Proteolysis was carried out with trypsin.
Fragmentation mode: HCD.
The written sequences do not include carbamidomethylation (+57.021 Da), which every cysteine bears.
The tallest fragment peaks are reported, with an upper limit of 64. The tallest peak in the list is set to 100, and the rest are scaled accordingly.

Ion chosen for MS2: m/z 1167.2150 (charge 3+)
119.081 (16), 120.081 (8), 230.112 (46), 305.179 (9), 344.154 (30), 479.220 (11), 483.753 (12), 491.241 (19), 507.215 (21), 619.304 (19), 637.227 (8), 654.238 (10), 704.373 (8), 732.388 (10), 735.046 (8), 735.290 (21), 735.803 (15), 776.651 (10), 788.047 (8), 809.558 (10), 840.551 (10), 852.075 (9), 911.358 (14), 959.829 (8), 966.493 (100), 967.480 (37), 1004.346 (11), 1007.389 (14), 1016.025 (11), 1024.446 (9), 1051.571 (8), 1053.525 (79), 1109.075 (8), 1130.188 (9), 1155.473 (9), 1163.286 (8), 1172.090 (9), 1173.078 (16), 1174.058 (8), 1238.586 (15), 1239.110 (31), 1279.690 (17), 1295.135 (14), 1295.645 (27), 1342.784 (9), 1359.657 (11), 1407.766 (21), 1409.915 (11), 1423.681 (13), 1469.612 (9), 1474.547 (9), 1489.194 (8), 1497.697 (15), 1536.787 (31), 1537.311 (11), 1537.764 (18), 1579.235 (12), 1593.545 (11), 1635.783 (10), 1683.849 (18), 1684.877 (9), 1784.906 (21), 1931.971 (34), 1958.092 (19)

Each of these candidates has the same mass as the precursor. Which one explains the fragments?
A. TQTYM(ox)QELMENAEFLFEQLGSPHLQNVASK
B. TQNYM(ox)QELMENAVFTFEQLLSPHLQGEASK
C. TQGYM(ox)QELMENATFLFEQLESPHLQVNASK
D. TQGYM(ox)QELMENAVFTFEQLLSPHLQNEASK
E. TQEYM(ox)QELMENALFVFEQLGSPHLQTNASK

It's B: TQNYM(ox)QELMENAVFTFEQLLSPHLQGEASK. b and y ions with a match: 3 for A, 27 for B, 3 for C, 3 for D and 3 for E.

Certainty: 90%
Peaks accounted for: 120.08 -> immonium F; 230.11 -> b2+; 305.18 -> y3+; 344.15 -> b3+; 479.22 -> a4+; 483.75 -> y9++; 491.24 -> y5+; 507.22 -> b4+; 619.30 -> y6+; 637.23 -> b5-NH3+; 654.24 -> b5+; 704.37 -> y13++; 732.39 -> y7+; 911.36 -> b7+; 966.49 -> y9+; 1007.39 -> b8-NH3+; 1016.03 -> y18++; 1024.45 -> b8+; 1053.53 -> y10+; 1155.47 -> b9+; 1173.08 -> y21++; 1238.59 -> y22++; 1279.69 -> y12+; 1295.14 -> y23++; 1295.65 -> y23++ isotope; 1359.66 -> y24++; 1407.77 -> y13+; 1423.68 -> y25++; 1469.61 -> b12+; 1536.79 -> y14+; 1635.78 -> y28++; 1683.85 -> y15+; 1784.91 -> y16+; 1931.97 -> y17+